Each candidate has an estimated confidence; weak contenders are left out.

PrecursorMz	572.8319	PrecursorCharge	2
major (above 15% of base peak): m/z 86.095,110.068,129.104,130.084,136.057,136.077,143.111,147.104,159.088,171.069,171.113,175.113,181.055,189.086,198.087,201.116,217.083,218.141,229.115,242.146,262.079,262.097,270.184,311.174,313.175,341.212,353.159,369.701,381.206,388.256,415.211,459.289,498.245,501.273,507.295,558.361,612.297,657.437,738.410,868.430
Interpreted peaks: 86.095 -> immonium L/I | 171.113 -> b2 | 657.437 -> y7 | 459.289 -> y5 | 130.084 -> y1-NH3 | 558.361 -> y6 | 129.104 -> y1-H2O | 270.184 -> internal VVA | 388.256 -> y4
Peptide: GLTSEVVAAVAK
ID confidence: high, 90%
Runners-up: none
Modifications: none
Formula: C50H89N13O17
Matched intensity: 25%
Neutral mass: 1143.649 Da
Residues the ladder does not order: G1-L2, T3-E5, A9-K12

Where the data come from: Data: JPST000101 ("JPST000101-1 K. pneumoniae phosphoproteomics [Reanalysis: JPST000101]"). The origin of the sample is Klebsiella pneumoniae. Sample conditions: extract: phosphopeptide enrichment. Digestion was done with trypsin. The experiment used TripleTOF 5600 as its mass spectrometer.